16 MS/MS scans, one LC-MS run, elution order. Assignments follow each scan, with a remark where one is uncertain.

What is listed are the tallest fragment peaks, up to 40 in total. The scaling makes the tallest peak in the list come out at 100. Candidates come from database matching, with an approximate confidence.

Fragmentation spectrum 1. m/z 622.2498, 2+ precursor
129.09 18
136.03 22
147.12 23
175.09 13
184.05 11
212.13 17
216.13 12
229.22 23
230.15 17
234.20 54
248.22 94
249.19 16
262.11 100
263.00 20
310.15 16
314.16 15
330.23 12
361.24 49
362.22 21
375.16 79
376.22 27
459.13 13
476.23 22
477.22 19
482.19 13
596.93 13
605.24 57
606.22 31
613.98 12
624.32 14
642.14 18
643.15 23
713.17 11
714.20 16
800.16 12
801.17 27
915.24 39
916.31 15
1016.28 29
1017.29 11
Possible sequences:
1. NNTNSAC[+57.0215]FC[+57.0215]R - 0.90
Peaks accounted for: y1 = 175.09 | b2-NH3 = 212.13 | b2 = 229.22 | b3 = 330.23 | y3 = 482.19 | y4-H2O = 624.32 | y4 = 642.14 | y5 = 713.17 | y6 = 800.16

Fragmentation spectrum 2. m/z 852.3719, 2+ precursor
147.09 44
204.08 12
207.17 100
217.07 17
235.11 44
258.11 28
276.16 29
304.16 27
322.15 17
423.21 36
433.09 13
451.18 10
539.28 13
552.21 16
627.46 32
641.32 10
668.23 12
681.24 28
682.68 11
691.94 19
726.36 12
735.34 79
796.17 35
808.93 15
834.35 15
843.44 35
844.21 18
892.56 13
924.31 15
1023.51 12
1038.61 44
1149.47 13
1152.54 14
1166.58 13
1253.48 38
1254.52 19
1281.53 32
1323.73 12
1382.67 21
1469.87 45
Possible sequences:
1. SFSESQNKDEEFEK - 0.99
Peaks accounted for: y1 = 147.09 | a2 = 207.17 | b2-H2O = 217.07 | b2 = 235.11 | y2-H2O = 258.11 | y2 = 276.16 | b3-H2O = 304.16 | b3 = 322.15 | y3 = 423.21 | b4-H2O = 433.09 | b4 = 451.18 | y4 = 552.21 | y10++ = 627.46 | b11++ = 641.32 | y5 = 681.24 | y11++ = 691.94 | y12-H2O++ = 726.36 | y12++ = 735.34 | y6 = 796.17 | y13++ = 808.93 | precursor-H2O++ = 843.44 | y7 = 924.31 | b9 = 1023.51 | y8 = 1038.61 | y9-NH3 = 1149.47 | b10 = 1152.54 | y9 = 1166.58 | y10 = 1253.48 | y10 isotope = 1254.52 | b11 = 1281.53 | y11 = 1382.67 | y12 = 1469.87

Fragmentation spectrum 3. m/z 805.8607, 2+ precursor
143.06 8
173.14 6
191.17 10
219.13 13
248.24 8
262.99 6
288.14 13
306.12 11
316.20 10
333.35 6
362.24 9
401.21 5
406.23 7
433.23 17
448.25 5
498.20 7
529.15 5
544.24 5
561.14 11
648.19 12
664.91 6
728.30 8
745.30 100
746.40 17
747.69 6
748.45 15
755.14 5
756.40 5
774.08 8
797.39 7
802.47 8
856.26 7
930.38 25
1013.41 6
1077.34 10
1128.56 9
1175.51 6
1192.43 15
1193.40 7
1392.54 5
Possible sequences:
1. SMSLDM[+15.9949]GQPSQANTK - 0.99
Peaks accounted for: a2 = 191.17 | b2 = 219.13 | y2 = 248.24 | b3-H2O = 288.14 | b3 = 306.12 | y3 = 362.24 | b4-H2O = 401.21 | y4 = 433.23 | y5-NH3 = 544.24 | y5 = 561.14 | y6 = 648.19 | y7-NH3 = 728.30 | y7 = 745.30 | y7 isotope = 746.40 | y8-NH3 = 856.26 | y9 = 930.38 | y10 = 1077.34 | y11-NH3 = 1175.51 | y11 = 1192.43 | y11 isotope = 1193.40 | y13 = 1392.54

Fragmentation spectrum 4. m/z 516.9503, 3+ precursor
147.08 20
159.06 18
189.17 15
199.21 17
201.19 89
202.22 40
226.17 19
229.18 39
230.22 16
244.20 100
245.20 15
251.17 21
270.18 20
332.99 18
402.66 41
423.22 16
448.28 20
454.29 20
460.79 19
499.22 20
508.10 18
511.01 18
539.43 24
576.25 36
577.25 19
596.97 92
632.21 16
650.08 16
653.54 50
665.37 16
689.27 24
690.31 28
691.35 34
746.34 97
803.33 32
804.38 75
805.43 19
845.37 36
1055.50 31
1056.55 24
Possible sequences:
1. IHEEREILGLDPK - 0.99
Peaks accounted for: y1 = 147.08 | y2-H2O = 226.17 | y2 = 244.20 | b2 = 251.17 | b7++ or y4-H2O = 454.29 | b9++ = 539.43 | y11++ = 650.08 | b11++ = 653.54 | b5 = 665.37

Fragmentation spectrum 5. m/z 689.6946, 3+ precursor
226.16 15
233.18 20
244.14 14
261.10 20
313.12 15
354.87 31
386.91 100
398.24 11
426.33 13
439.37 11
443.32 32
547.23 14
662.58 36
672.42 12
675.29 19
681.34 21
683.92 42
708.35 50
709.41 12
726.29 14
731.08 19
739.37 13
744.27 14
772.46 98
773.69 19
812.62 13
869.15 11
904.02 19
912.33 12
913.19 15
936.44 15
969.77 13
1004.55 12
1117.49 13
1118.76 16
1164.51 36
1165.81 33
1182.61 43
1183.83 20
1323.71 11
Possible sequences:
1. ENSLYHPILDIPQM[+15.9949]RPK - 0.90
Peaks accounted for: y2-H2O or b2-H2O = 226.16 | y2 or b2 = 244.14 | b3-H2O = 313.12 | y6++ = 386.91 | y7++ = 443.32 | y4 = 547.23 | y11++ = 662.58 | y5 = 675.29 | precursor-H2O+++ = 683.92 | b6-H2O = 726.29 | y12++ = 731.08 | b6 = 744.27 | y6 = 772.46 | y13++ = 812.62 | y14++ = 869.15 | b15++ or y15++ = 912.33 | b8-H2O = 936.44 | y16++ = 969.77 | b10 = 1182.61 | y11 = 1323.71

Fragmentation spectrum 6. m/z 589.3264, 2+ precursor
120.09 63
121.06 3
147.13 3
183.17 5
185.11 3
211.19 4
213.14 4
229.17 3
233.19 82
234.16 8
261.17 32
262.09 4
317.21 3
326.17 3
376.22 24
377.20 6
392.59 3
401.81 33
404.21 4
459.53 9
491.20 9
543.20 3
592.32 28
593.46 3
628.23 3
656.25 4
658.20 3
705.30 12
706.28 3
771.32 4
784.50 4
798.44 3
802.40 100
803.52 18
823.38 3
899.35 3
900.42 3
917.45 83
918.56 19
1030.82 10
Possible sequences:
1. FLDDLKALDK - 0.99
Peaks accounted for: y1 = 147.13 | a2 = 233.19 | b2 = 261.17 | y2 = 262.09 | b3 = 376.22 | b3 isotope = 377.20 | y7++ = 401.81 | y8++ = 459.53 | b4 = 491.20 | y7-H2O = 784.50 | y7 = 802.40 | y8 = 917.45 | y8 isotope = 918.56

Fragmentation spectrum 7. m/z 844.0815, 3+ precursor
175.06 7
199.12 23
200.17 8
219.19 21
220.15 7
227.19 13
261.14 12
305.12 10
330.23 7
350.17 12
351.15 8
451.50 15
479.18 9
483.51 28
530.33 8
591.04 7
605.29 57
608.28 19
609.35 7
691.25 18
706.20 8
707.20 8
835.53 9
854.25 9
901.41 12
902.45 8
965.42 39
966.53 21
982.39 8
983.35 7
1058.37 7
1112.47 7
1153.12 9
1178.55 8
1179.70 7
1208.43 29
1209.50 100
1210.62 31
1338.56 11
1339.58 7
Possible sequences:
1. IISDLQQSC[+57.0215]EYDIPM[+15.9949]LPHVQK - 0.60
Peaks accounted for: a2 = 199.12 | b2 = 227.19 | y5++ = 305.12 | y8++ = 483.51 | y5 = 608.28 | y5 isotope = 609.35 | y8 = 965.42 | y8 isotope = 966.53 | y20++ = 1209.50 | y11-H2O = 1338.56

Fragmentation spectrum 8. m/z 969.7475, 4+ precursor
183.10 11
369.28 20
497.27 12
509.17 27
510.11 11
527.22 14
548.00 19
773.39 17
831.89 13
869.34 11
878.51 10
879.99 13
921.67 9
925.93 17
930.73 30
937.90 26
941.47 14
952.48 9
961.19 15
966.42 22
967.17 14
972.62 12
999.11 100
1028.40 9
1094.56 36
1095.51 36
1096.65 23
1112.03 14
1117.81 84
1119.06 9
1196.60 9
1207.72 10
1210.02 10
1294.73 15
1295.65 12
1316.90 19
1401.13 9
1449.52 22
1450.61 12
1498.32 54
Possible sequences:
1. GTPLGTPATSPPPAPLC[+57.0215]HSDDYVHISLPQATVTPPRK - 0.90
Peaks accounted for: b4 = 369.28 | y4 = 497.27 | b6-H2O = 509.17 | b6-H2O isotope = 510.11 | b6 = 527.22 | y10++ = 548.00 | y8 = 869.34 | y26+++ = 966.42 | y10 = 1094.56 | y11 = 1207.72 | y12 = 1294.73 | y12 isotope = 1295.65

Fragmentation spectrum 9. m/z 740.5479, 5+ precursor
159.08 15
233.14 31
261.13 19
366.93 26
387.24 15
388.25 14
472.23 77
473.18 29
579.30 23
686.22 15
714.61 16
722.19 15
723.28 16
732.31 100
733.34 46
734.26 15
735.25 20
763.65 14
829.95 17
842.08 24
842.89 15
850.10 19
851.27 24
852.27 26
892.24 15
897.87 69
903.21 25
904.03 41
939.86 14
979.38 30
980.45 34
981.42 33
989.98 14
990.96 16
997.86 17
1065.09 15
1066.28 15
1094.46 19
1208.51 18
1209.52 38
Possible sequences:
1. EHAQLPSPAAAHC[+57.0215]PFSLSYSFHSPSPYPYPAER - 0.90
Peaks accounted for: y6++ = 366.93 | y4 = 472.23 | y4 isotope = 473.18 | b5 = 579.30 | b13++ = 686.22 | y6 = 732.31 | y6 isotope = 733.34 | b16++ = 851.27 | b25+++ = 903.21 | b27+++ = 989.98 | b22-H2O++ = 1209.52

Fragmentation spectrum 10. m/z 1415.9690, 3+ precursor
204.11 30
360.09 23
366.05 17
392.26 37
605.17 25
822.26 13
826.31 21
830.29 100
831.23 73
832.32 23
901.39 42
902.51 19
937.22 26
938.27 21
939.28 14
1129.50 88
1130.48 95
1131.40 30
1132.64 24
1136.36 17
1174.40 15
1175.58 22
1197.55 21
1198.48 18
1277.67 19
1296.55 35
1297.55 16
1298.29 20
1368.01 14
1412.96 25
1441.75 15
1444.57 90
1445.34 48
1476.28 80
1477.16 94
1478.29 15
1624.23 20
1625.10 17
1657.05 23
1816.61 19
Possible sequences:
1. AFDEDEDDPYVPM[+15.9949]RPGVATPLVSSSDYM[+15.9949]PMAPQNVSASK - 0.85
Peaks accounted for: y4 = 392.26 | y6 = 605.17 | b7 = 822.26 | y8 = 830.29 | y9 = 901.39 | y9 isotope = 902.51 | b8 = 937.22 | y11 = 1129.50 | y32-H2O+++ = 1136.36 | b10 = 1197.55 | b11 = 1296.55 | b11 isotope = 1297.55

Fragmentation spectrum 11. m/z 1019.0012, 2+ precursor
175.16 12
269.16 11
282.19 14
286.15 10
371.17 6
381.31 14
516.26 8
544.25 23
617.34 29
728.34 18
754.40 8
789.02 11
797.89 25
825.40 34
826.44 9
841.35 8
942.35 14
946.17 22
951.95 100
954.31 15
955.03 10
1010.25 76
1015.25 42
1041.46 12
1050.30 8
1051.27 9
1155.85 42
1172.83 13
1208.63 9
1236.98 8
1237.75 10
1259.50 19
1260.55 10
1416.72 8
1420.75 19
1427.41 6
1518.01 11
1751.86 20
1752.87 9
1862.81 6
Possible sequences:
1. ERPVSEMFSLEDSIIER - 0.90
Peaks accounted for: y1 = 175.16 | b2-NH3 = 269.16 | b2 = 286.15 | y5 = 617.34 | b13++ = 754.40 | y16++ = 954.31 | precursor-H2O++ = 1010.25 | y10 = 1208.63 | b12 = 1420.75 | y15 = 1751.86 | y15 isotope = 1752.87 | b16 = 1862.81

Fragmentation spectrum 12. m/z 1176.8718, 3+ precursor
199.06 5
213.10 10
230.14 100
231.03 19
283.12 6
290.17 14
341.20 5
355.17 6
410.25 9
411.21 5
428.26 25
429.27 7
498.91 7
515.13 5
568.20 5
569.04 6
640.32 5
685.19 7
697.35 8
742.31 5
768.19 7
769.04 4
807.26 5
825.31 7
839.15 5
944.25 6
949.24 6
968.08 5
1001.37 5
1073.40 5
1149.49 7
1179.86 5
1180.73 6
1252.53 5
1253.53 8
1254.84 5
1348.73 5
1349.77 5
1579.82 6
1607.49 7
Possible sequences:
1. DDQGSTVGNGDQHPLGLDEDLLGPGVAEGEGAPTPN - 0.60
Peaks accounted for: y2-NH3 or b2-H2O = 213.10 | y2 = 230.14 | b3-H2O = 341.20 | y4-H2O = 410.25 | y4 = 428.26 | y4 isotope = 429.27 | b21-H2O++ = 1073.40 | y14 = 1252.53 | y15-NH3 = 1348.73 | y15-NH3 isotope = 1349.77

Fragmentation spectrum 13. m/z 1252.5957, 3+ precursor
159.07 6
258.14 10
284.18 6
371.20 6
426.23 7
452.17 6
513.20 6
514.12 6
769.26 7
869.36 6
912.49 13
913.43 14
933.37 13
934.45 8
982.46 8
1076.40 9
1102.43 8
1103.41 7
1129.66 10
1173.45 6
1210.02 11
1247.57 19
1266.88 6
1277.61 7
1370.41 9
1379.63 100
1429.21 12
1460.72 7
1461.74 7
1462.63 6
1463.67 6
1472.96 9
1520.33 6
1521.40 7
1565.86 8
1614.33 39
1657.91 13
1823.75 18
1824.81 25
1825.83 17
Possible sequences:
1. QEWSPWSVPQIGHSTLVPHEWTAGFEGYSLSSR - 0.90
Peaks accounted for: imm. W = 159.07 | b2 = 258.14 | b3-H2O = 426.23 | b4-H2O = 513.20 | b4-NH3 = 514.12 | y7 = 769.26 | y16++ = 912.49 | y25-H2O+++ = 913.43 | b8-H2O = 982.46 | y10 = 1102.43 | y10 isotope = 1103.41 | y11 = 1173.45 | y22++ or y32+++ = 1210.02 | y13 = 1460.72 | y13 isotope = 1461.74 | y16 = 1823.75 | y16 isotope = 1824.81

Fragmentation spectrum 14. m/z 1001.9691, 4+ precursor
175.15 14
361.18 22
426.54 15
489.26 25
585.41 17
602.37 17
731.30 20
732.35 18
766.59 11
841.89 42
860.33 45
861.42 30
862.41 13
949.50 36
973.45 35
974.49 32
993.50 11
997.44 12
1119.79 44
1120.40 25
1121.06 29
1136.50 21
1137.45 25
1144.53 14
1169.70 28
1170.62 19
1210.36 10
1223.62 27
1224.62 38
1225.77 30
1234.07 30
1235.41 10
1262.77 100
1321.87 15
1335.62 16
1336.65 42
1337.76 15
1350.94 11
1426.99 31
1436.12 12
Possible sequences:
1. TVWHLQYTDWPDHGC[+57.0215]PEDVQGFLSYLEEIQSVR - 0.90
Peaks accounted for: y1 = 175.15 | y3 = 361.18 | y4 = 489.26 | y5 = 602.37 | y6 = 731.30 | y7 = 860.33 | y7 isotope = 861.42 | y8 = 973.45 | b18++ = 1119.79 | y9 = 1136.50 | b9 = 1144.53 | y10 = 1223.62 | y11 = 1336.65 | y11 isotope = 1337.76

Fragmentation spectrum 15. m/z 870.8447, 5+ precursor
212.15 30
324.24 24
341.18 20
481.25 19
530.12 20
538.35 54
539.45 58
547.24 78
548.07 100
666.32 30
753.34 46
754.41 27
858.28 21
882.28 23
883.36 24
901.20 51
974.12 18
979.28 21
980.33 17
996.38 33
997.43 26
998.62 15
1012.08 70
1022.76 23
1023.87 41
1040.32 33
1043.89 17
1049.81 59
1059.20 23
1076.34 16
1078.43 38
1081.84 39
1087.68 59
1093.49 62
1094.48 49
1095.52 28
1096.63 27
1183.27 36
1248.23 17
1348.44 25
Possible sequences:
1. VPGINPSFVFLQLYHSPFFGDESNKPILLPNESQSFER - 0.60
Peaks accounted for: b5 = 481.25 | y4 = 538.35 | y9++ = 547.24 | y5 = 666.32 | y6 = 753.34 | y6 isotope = 754.41 | y7 = 882.28 | y8 = 996.38 | y8 isotope = 997.43 | b18++ = 1022.76 | y9 = 1093.49 | y9 isotope = 1094.48

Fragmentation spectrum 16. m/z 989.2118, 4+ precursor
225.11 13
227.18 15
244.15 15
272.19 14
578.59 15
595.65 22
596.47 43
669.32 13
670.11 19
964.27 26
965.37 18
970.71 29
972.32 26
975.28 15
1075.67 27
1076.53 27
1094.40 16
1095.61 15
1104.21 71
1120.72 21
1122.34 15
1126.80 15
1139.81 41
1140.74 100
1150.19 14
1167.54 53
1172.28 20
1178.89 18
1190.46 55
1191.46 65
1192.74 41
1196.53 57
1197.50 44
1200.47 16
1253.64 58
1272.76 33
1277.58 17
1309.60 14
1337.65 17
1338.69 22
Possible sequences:
1. SHFEDMIDYFC[+57.0215]DIHEPLQLLIFPEGTDLTENSK - 0.90
Peaks accounted for: b2 = 225.11 | y11++ = 595.65 | y12++ = 669.32 | y9 = 964.27 | y9 isotope = 965.37 | b15++ = 970.71 | b8 = 975.28 | b17++ = 1075.67 | b18++ = 1139.81 | y20++ = 1140.74 | y11 = 1190.46 | b21++ = 1309.60 | y12 = 1337.65

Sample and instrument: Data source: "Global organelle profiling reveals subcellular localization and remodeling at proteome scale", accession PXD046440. Organisms in this study: Homo sapiens and Human coronavirus OC43. Sample details: strain: HEK293; material: cells. Digestion was done with trypsin. The fragmentation method was HCD, and the measurements were made on Orbitrap Fusion Lumos. Fragment masses are of low resolution, good to about 0.5 m/z.